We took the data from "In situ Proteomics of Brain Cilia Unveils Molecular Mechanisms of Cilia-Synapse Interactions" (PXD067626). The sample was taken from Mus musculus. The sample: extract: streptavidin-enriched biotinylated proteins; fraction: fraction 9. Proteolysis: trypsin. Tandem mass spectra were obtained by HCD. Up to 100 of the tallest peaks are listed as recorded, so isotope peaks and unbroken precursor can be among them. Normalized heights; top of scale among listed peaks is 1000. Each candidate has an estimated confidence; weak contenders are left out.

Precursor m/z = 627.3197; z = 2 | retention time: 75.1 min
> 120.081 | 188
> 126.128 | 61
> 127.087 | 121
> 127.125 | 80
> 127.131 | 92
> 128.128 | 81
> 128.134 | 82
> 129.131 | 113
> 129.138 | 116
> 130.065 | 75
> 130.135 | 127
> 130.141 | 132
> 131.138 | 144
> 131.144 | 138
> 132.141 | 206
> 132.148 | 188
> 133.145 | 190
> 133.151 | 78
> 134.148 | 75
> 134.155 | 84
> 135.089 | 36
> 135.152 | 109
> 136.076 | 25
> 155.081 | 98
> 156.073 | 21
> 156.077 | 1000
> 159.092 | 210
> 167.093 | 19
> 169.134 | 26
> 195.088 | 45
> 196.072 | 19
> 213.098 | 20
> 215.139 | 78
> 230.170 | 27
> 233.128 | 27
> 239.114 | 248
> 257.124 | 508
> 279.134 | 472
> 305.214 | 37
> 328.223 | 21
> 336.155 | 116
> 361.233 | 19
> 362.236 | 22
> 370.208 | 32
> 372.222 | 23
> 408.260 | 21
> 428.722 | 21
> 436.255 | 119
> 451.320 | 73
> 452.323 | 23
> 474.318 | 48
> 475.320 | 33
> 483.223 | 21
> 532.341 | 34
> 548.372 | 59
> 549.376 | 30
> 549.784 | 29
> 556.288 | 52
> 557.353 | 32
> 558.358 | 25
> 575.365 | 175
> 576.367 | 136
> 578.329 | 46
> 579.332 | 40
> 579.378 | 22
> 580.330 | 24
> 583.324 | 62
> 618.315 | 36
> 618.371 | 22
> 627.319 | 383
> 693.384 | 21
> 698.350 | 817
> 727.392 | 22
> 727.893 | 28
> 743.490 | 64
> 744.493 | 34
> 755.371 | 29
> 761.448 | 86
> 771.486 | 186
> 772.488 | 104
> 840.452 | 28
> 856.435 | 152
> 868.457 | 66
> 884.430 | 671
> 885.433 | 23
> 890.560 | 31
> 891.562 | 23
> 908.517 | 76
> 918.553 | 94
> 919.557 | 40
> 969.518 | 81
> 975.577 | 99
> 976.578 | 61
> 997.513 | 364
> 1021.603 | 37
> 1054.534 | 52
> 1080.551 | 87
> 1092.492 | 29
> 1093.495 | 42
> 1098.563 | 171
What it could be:
- [TMTpro]-MFDWITH: secure
Modifications: a TMTpro tag on the N-terminus
Formula: C53[13C]7H85N11[15N]2O14S
Calculated mass: 1252.6235 Da
Mass error: +1.1 ppm
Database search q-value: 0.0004
Protein match: Triple functional domain protein (Trio, Q0KL02)
Location: 352-358
Organism: Mus musculus
Neutral mass: 1252.625 Da
Peaks accounted for: 156.08 [y_1+], 257.12 [y_2+], 370.21 [y_3+], 556.29 [y_4+], 436.26 [b_1+], 583.32 [b_2+], 698.35 [b_3+], 884.43 [b_4+], 997.51 [b_5+], 1098.56 [b_6+], 239.11 [y_2-H2O+], 1080.55 [b_6-H2O+], 408.26 [a_1+], 856.44 [a_4+], 969.52 [a_5+], 618.32 [precursor-H2O++], 627.32 [precursor++], 215.14 [int(IT)], 120.08 [immonium F], 159.09 [immonium W], 305.21 [whole tag], 126.13 [reporter ion], 127.13 [reporter ion], 127.13 [reporter ion], 128.13 [reporter ion], 128.13 [reporter ion], 129.13 [reporter ion], 129.14 [reporter ion], 130.14 [reporter ion], 130.14 [reporter ion], 131.14 [reporter ion], 131.14 [reporter ion], 132.14 [reporter ion], 132.15 [reporter ion], 133.15 [reporter ion], 133.15 [reporter ion], 134.15 [reporter ion], 134.16 [reporter ion], 135.15 [reporter ion], 885.43 [b_4+ isotope]